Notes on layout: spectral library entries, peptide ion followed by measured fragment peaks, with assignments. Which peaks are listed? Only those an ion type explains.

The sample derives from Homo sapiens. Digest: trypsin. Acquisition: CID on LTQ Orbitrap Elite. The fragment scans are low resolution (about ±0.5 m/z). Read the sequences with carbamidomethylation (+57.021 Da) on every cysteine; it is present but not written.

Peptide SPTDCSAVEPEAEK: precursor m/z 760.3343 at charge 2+
<pre>
#1 347.21 8 = y(3)+
#2 383.27 4 = b(4)-H2O+
#3 401.22 11 = b(4)+
#4 543.11 9 = b(5)-H2O+
#5 555.32 6 = y(5)-H2O+
#6 560.34 5 = y(10)++
#7 561.27 8 = b(5)+
#8 573.31 100 = y(5)+
#9 574.28 22 = y(5)+ M+1
#10 648.41 8 = b(6)+
#11 659.57 11 = y(12)-H2O++
#12 701.41 20 = b(7)-H2O+
#13 702.40 48 = y(6)+
#14 703.42 14 = y(6)+ M+1
#15 800.40 11 = b(8)-H2O+
#16 801.46 42 = y(7)+
#17 802.42 12 = y(7)+ M+1
#18 818.41 16 = b(8)+
#19 819.52 4 = b(8)+ M+1
#20 872.52 27 = y(8)+
#21 873.51 8 = y(8)+ M+1
#22 929.48 19 = b(9)-H2O+
#23 947.48 31 = b(9)+
#24 948.43 10 = b(9)+ M+1
#25 959.52 41 = y(9)+
#26 960.48 19 = y(9)+ M+1
#27 1119.60 25 = y(10)+
#28 1120.56 4 = y(10)+ M+1
#29 1173.64 6 = b(11)+
#30 1174.56 4 = b(11)+ M+1
#31 1234.59 18 = y(11)+
#32 1235.65 10 = y(11)+ M+1
#33 1335.64 4 = y(12)+
#34 1373.63 7 = b(13)+
</pre>
Match probability: 99%